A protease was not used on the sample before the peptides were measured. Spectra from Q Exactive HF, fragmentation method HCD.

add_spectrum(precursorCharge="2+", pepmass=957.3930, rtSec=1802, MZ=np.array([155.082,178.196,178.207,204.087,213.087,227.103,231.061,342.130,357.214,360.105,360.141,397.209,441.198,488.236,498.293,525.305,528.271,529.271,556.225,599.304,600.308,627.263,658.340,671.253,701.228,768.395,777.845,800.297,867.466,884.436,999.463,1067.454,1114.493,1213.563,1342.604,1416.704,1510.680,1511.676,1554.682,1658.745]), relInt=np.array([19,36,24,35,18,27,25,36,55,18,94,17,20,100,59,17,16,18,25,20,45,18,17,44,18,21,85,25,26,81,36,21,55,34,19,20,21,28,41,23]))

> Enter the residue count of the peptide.
It has 17 residues.

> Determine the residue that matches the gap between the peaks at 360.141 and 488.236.
Peak-to-peak difference 128.095; matches lysine (K), residue mass 128.095.

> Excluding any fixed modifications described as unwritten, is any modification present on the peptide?
Modifications to report: none.

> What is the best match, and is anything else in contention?
DDEPDEVDDPEAVKPED (very strong, 99%)

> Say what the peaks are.
360.141 y3, 488.236 y4, 658.340 y6, 884.436 y8, 999.463 y9, 1114.493 y10, 1213.563 y11, 1342.604 y12, 1554.682 y14, 777.845 y14(2+), 231.061 b2, 360.105 b3, 701.228 b6, 800.297 b7, 342.130 y3-18, 213.087 int. PD, 227.103 int. EP, 397.209 int. PEAV, 441.198 int. PDEV, 525.305 int. PEAVK, 556.225 int. PDEVD, 671.253 int. PDEVDD

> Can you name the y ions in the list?
y3, y4, y6, y8, y9, y10, y11, y12 and y14.

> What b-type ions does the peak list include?
b2, b3, b6 and b7.

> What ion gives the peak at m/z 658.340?
Ion: y6. m/z: 658.340. Corresponds to the last 6 residues (AVKPED), charge 1+.